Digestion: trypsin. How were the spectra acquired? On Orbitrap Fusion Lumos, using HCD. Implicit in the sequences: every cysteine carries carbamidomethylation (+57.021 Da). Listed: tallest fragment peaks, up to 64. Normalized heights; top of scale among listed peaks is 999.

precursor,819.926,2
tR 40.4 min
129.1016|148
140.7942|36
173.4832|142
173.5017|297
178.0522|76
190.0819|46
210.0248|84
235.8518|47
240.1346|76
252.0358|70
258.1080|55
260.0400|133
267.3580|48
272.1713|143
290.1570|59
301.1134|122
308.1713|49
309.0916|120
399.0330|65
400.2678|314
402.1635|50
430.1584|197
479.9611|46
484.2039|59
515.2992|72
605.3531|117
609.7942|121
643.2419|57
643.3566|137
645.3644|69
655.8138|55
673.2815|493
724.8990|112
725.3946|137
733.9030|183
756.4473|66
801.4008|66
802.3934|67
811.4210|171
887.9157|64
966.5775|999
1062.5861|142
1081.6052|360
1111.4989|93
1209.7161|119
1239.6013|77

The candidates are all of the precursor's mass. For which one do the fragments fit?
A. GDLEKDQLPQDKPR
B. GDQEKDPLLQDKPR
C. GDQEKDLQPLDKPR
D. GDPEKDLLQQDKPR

Choice B, GDQEKDPLLQDKPR. Count the b and y ions that match: 6 for A, 14 for B, 12 for C and 6 for D.

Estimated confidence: 99%
Labelled peaks:
| m/z | ion |
|---|---|
| 258.11 | internal QE |
| 272.17 | y2+ |
| 301.11 | b3+ |
| 400.27 | y3+ |
| 402.16 | a4+ |
| 430.16 | b4+ |
| 515.30 | y4+ |
| 605.35 | y10++ |
| 643.36 | y5+ |
| 673.28 | b6+ |
| 724.90 | y12-H2O++ |
| 725.39 | y12-NH3++ |
| 733.90 | y12++ |
| 756.45 | y6+ |
| 811.42 | precursor-NH3++ |
| 966.58 | y8+ |
| 1081.61 | y9+ |
| 1209.72 | y10+ |
| 1239.60 | b11+ |